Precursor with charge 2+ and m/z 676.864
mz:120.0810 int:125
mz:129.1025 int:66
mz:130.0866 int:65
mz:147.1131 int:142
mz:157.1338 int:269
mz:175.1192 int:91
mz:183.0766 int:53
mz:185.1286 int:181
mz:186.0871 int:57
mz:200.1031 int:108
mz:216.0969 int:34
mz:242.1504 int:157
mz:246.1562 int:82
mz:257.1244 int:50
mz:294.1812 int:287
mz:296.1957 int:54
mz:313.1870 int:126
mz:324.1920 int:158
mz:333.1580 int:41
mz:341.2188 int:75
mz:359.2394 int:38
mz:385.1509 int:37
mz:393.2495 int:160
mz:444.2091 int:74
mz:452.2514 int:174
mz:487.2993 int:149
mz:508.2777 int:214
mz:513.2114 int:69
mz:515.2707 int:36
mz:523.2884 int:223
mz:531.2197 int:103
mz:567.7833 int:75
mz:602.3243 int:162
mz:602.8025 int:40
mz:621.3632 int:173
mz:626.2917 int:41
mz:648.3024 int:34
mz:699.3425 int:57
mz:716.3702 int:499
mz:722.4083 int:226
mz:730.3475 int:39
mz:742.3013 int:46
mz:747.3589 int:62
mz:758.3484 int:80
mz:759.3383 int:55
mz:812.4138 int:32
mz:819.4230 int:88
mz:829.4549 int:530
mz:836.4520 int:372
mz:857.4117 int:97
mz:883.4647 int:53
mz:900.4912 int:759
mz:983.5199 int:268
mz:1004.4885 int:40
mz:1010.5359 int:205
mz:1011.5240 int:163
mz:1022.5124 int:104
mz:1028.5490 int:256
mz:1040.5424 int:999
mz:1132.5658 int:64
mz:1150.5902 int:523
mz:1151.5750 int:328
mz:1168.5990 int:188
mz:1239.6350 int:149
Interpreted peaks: 147.1131 y1 +K, 294.1812 y2 +F, 393.2495 y3 +V, 508.2777 y4 +D, 621.3632 y5 +L, 722.4083 y6 +T, 836.4520 y7 +N, 983.5199 y8 +F, 1040.5424 y9 +G, 1168.5990 y10 +Q, 1239.6350 y11 +A, 185.1286 b2 +LA, 313.1870 b3 +Q, 129.1025 y1-H2O, 130.0866 y1-NH3, 819.4230 y7-NH3, 1150.5902 y10-H2O, 1151.5750 y10-NH3, 157.1338 a2, 186.0871 internal QG, 200.1031 internal AQ, 216.0969 internal NT, 257.1244 internal AQG, 333.1580 internal QGF, 444.2091 internal NTLD, 120.0810 immonium F
Candidates:
1. LAQGFNTLDVFK (confidence 99%)
Calculated mass: 1351.7136 Da | Matched intensity: 52% | Cleavages seen: 11 of 11 | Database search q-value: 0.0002 | Protein's organism: Trichoplusia ni | Neutral mass: 1351.713 Da | Order taken from the database: none

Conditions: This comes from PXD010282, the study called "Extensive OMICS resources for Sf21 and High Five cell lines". The study's record names Spodoptera frugiperda and Trichoplusia ni. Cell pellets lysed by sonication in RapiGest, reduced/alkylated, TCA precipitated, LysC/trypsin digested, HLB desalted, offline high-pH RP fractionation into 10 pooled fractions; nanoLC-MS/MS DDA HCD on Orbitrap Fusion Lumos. The sample: strain: High Five; material: cells; extract: tryptic peptides, high pH reversed-phase prefractionated; method: MaxQuant Andromeda peak list, HCD FTMS. Digestion protease: trypsin. Multiply charged fragments may be listed at their singly charged m/z, since the data were charge-deconvoluted.